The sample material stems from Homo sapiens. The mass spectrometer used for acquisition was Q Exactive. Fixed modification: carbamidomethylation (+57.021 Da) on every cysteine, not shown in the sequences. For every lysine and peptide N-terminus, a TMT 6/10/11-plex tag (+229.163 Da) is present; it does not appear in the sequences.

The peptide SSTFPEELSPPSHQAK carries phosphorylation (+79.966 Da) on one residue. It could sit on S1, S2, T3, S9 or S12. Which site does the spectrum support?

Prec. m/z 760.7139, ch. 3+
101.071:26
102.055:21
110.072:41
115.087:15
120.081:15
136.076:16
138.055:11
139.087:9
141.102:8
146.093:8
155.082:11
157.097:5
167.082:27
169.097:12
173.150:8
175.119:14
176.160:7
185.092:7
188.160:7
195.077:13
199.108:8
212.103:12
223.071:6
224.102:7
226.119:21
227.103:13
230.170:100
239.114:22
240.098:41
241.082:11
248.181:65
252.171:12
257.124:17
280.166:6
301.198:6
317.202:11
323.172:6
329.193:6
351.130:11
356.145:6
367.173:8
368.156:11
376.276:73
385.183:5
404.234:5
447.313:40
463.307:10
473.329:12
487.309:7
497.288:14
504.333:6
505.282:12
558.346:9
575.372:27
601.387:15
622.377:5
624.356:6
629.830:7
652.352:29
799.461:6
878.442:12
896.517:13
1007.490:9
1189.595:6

Site: S9. Peptide: SSTFPEELS[+79.9663]PPSHQAK. ion(s): y(7)++ at 497.288, y(5) at 799.461 and y(6) at 896.517 | fits: S9 | does not fit: S12. The ions b(3) at 505.282, b(4) at 652.352 and b(6) at 878.442 fit S9 and not T3. The ion evidence from b(3) at 505.282, b(4) at 652.352 and b(6) at 878.442 matches a modified S9 and not a modification on S2.

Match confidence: 99%
Annotation: 101.071: imm Q, 102.055: imm E, 110.072: imm H, 120.081: imm F, 230.170: cleaved tag, 317.202: b(1), 356.145: PEE internal, 376.276: y(1), 404.234: b(2), 447.313: y(2), 497.288: y(7)++, 505.282: b(3), 558.346: y(3)-NH3, 575.372: y(3), 624.356: a(4), 652.352: b(4), 799.461: y(5), 878.442: b(6), 896.517: y(6), 1007.490: b(7), 1189.595: b(9)-H3PO4